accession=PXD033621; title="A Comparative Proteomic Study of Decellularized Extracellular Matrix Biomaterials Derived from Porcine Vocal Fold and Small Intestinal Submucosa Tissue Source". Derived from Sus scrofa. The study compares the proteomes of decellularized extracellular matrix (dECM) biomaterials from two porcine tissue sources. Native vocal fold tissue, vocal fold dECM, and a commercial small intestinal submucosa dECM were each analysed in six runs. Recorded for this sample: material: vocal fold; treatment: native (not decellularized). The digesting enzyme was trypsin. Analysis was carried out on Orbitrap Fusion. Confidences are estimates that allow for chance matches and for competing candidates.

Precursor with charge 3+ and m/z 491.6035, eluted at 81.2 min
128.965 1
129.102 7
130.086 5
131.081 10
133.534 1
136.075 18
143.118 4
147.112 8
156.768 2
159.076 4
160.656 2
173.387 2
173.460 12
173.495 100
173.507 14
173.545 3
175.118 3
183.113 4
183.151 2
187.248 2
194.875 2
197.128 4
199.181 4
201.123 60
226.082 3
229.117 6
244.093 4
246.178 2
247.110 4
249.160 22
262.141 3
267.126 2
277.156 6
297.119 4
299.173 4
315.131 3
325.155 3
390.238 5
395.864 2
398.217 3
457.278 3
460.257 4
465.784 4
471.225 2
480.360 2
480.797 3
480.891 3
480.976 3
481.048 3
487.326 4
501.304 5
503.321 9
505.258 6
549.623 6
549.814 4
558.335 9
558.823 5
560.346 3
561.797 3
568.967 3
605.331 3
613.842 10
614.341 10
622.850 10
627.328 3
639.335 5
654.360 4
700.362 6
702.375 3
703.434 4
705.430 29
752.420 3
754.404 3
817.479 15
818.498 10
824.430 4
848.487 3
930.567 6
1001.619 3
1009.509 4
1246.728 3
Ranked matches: {"DLENALNTVIKDK": 0.99}
Modifications: none; Calculated mass: 1471.7882 Da; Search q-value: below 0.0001
Assigned peaks:
ion	m/z
y1	147.112
y2	262.141
y3	390.238
y4	503.321
y6	703.434
y7	817.479
y8	930.567
y8^2	465.784
y9	1001.619
y9^2	501.304
y10^2	558.335
y11^2	622.850
b2	229.117
y1-18	129.102
y1-17	130.086
y8-17^2	457.278
y10-17^2	549.814
y11-18^2	613.842
y11-17^2	614.341
a2	201.123
internal-ENA-18	297.119
internal-NAL	299.173
internal-ENA	315.131